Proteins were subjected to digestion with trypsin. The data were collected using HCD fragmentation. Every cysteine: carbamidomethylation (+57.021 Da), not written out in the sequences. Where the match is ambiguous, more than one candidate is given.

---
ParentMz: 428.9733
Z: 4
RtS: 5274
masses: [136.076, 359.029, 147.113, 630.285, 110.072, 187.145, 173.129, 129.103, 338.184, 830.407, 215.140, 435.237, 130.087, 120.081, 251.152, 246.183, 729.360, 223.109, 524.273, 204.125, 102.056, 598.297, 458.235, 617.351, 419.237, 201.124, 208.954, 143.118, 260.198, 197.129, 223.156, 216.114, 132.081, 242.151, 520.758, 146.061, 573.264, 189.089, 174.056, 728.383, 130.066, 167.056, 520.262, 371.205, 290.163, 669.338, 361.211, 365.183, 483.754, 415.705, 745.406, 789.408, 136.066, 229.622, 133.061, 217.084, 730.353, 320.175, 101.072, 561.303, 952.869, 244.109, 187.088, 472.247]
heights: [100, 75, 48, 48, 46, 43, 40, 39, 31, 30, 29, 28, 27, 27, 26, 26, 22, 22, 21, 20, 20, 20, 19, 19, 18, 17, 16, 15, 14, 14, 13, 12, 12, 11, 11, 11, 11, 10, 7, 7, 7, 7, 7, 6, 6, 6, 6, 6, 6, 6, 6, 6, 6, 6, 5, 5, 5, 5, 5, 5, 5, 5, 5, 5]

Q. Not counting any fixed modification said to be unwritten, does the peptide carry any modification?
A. No, there is none to report.

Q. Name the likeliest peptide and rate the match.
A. HLSPYATLTVGDSSHK, 99%

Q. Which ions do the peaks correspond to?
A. {"immonium Y": 136.08, "y1": 147.11, "y6": 630.29, "immonium H": 110.07, "internal-TL-CO": 187.15, "internal-LS-CO": 173.13, "y1-H2O": 129.10, "b3": 338.18, "y8": 830.41, "internal-TL": 215.14, "b4": 435.24, "y1-NH3": 130.09, "b2": 251.15, "y7": 729.36, "b5": 598.30, "y4": 458.24, "internal-LS": 201.12, "internal-TL-H2O": 197.13, "a2": 223.16, "y5": 573.26, "y3": 371.21, "b6": 669.34, "y7²⁺": 365.18, "b9-H2O²⁺": 483.75, "y8²⁺": 415.71, "y4²⁺": 229.62, "b3-H2O": 320.18, "y9²⁺": 472.25}

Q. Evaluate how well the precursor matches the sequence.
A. By calculation the m/z is 428.9705, which means an error of +6.5 ppm.